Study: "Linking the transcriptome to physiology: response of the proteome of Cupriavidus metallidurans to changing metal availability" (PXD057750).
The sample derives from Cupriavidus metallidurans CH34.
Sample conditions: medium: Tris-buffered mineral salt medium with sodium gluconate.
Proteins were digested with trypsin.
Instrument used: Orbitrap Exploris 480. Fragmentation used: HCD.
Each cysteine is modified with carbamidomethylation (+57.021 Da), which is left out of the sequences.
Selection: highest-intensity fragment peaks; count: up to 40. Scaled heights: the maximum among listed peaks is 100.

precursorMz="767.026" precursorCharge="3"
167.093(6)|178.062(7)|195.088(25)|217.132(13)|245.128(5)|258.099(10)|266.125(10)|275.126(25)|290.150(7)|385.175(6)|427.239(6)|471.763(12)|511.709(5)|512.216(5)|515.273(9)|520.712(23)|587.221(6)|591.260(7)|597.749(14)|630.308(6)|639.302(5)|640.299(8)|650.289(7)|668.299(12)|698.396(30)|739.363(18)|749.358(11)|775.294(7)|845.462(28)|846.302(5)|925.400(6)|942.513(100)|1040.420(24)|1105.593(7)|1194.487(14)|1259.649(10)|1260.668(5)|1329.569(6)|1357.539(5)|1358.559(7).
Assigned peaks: 698.40 is y8 | 845.46 is y9 +F | 942.51 is y10 +P | 471.76 is y10++ | 1105.59 is y11 +Y | 1259.65 is y13 +PG | 195.09 is b2 +GH | 266.13 is b3 +A | 591.26 is b6 +STH | 925.40 is b9 +GYN | 1040.42 is b10 +D | 520.71 is b10++ | 1194.49 is b12 +PG | 597.75 is b12++ | 1357.54 is b13 +Y | 511.71 is b10-H2O++ | 167.09 is a2 | 217.13 is internal-PF-CO | 245.13 is internal-PF | 515.27 is internal-PFGGR
ID: GHASTHGYNDPGYPFGGRPVAAA (90%)
Matched intensity: 68%
Bonds covered: 9 of 22
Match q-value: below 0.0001
Organism: Cupriavidus metallidurans
Residues the ladder does not order: G1-H2, S4-H6, G7-N9, P11-G12, G16-A23